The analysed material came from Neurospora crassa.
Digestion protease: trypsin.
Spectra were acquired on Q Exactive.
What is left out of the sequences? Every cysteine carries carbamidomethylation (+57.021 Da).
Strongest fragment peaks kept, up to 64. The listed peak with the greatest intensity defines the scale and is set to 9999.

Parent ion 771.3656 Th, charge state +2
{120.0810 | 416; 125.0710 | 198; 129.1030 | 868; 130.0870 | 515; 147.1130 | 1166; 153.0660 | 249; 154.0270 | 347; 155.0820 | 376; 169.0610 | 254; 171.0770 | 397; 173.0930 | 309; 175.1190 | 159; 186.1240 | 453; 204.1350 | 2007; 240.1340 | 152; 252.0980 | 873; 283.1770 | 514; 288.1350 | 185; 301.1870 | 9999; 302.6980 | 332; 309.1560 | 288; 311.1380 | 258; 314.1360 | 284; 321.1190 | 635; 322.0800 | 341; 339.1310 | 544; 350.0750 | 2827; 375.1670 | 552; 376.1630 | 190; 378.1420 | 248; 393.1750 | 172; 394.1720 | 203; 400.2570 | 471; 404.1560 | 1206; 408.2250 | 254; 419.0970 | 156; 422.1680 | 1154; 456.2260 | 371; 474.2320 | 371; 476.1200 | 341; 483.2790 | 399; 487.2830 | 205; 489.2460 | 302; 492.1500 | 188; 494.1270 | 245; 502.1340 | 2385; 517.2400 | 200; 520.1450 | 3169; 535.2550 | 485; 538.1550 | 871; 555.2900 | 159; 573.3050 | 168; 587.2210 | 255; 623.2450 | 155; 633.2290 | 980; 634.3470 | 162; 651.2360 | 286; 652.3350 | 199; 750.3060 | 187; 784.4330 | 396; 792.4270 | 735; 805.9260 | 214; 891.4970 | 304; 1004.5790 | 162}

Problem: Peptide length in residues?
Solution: Length: 15 residues.

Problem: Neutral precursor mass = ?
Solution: 1540.717 Da, which is the difference m/z − 1.00728 multiplied by 2.

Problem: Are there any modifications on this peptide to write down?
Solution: Yes. The peptide carries the following: cyclisation to pyroglutamate on the N-terminus and phosphorylation on T3.

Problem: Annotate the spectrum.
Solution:
  147.11 y1
  204.14 y2
  301.19 y3
  400.26 y4
  487.28 y5
  792.43 y8
  891.50 y9
  1004.58 y10
  169.06 b2
  350.08 b3
  538.16 b5
  651.24 b6
  750.31 b7
  129.10 y1-H2O
  130.09 y1-NH3
  186.12 y2-H2O
  283.18 y3-H2O
  252.10 b3-H3PO4
  339.13 b4-H3PO4
  419.10 b4-H2O
  520.15 b5-H2O
  633.23 b6-H2O
  652.34 b7-H3PO4
  322.08 a3
  623.25 a6
  155.08 PG internal
  393.18 GTFS internal
  120.08 imm F

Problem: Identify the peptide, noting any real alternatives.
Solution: (-17.03)-QGT(+79.97)STLVGTFSVPGK, highly likely, 95% or (-17.03)-QGTS(+79.97)TLVGTFSVPGK, less likely, 5%
Localization is not certain.

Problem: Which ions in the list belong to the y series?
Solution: y1, y2, y3, y4, y5, y8, y9 and y10.

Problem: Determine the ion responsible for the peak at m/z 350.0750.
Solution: The peak at m/z 350.0750 comes from b3, that is, the first 3 residues (QGT), charge 1+.

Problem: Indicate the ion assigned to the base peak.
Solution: The peak at m/z 301.1870 is y3: the last 3 residues (PGK), charge 1+.